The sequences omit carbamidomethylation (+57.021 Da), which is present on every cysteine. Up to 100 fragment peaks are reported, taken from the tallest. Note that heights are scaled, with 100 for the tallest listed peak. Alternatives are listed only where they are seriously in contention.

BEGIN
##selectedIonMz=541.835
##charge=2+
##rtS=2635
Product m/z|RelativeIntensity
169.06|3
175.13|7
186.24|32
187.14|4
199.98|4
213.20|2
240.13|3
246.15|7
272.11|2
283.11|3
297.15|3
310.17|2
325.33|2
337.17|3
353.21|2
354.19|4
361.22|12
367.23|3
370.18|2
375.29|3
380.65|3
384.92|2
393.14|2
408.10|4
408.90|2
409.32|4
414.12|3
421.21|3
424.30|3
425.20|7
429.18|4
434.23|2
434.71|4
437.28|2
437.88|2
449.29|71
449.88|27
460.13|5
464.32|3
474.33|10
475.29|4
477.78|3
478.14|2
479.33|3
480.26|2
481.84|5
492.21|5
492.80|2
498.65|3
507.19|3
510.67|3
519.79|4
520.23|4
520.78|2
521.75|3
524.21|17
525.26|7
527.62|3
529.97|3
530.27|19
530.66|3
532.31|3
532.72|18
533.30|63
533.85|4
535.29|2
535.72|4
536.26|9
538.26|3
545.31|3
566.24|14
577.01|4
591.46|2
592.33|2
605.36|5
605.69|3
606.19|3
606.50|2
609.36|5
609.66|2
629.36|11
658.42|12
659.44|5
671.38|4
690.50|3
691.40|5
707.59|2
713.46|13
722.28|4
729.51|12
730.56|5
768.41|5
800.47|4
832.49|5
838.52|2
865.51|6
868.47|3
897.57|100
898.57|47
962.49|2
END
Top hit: GKPAALALSVR (almost certain, 99%)
Theoretical neutral mass: 1081.6608 Da | Intensity explained: 54% | Cleavages seen: 8 of 10 | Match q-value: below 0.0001 | Organism: Prymnesium parvum | Neutral mass: 1081.655 Da | Order not shown by the fragments: G1-K2, S9-V10
Assignments: b2-17 (169.06); y1 (175.13); b2 (186.24); b3 (283.11); b4-17 (337.17); b4 (354.19); y3 (361.22); b5 (425.20); y9^2 (449.29); y4 (474.33); y4 M+1 (475.29); precursor-18^2 (533.30); b6 (538.26); y5 (545.31); b7-18 (591.46); b7 (609.36); y6 (658.42); y6 M+1 (659.44); y7 (729.51); y7 M+1 (730.56); y8 (800.47); y9 (897.57); y9 M+1 (898.57)

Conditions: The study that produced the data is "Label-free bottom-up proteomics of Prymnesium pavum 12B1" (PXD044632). Origin (species): Prymnesium parvum. Proteolytic enzyme: trypsin. Recorded with CID fragmentation (instrument: Orbitrap Fusion). Expect fragment mass errors of up to 0.5 m/z.